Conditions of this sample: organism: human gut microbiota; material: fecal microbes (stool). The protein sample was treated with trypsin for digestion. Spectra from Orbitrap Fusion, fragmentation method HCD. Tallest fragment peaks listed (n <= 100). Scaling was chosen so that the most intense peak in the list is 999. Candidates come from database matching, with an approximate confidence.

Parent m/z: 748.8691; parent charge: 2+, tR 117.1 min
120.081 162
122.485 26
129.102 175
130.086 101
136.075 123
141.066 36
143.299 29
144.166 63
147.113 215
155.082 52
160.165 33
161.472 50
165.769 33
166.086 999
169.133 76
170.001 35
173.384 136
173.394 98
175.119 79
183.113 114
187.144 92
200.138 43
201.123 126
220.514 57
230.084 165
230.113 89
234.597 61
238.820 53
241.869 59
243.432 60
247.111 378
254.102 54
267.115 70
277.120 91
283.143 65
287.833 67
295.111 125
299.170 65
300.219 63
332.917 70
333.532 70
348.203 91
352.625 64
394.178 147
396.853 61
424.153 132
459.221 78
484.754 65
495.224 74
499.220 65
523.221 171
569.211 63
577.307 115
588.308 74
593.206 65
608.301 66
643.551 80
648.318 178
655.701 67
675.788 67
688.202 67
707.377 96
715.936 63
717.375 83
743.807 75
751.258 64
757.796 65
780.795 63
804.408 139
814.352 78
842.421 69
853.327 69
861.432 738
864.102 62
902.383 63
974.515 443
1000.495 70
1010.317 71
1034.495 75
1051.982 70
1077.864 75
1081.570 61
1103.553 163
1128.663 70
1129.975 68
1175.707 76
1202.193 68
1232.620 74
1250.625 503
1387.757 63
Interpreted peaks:
mz,ion
120.081,F immonium
129.102,y1-H2O
130.086,y1-NH3
147.113,y1
183.113,b2-CH4SO
200.138,y2-H2O
201.123,y2-NH3
247.111,b2
394.178,b3
424.153,int. M(+15.99)FE
459.221,b4-CH4SO
495.224,a4
523.221,b4
648.318,y6
804.408,y8
861.432,y9
974.515,y10
1103.553,y11
1232.620,y12-H2O
1250.625,y12
Best match: VM(+15.99)FEIGGVSEDVAK - 99%
PTMs: oxidation on M2
Formula: C65H105N15O23S
Monoisotopic mass: 1495.7228 Da
Backbone bonds with an ion: 7 of 13
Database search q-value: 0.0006
Measured neutral mass: 1495.724 Da